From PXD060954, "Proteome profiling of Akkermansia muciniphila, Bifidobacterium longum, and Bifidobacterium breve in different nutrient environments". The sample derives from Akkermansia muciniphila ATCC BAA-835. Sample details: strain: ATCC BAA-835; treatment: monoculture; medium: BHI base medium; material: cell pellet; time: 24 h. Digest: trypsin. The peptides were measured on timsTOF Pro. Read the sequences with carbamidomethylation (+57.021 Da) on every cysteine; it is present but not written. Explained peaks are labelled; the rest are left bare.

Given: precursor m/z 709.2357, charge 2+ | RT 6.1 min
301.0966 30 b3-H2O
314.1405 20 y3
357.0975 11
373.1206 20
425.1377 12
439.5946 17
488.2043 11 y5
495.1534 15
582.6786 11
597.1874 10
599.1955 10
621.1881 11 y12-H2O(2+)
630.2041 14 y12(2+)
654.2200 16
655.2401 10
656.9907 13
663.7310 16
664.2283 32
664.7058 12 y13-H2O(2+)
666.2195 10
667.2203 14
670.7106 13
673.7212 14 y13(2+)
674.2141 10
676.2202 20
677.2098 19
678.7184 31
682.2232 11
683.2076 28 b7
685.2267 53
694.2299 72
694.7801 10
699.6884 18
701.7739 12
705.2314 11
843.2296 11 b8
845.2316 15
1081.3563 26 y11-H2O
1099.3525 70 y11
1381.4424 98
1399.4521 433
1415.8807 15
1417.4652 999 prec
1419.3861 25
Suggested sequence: ASCPDGACSSSASH plus an aluminium ion in place of three protons (+23.958 Da), site not determined
Estimated confidence: toss-up
Close rivals: none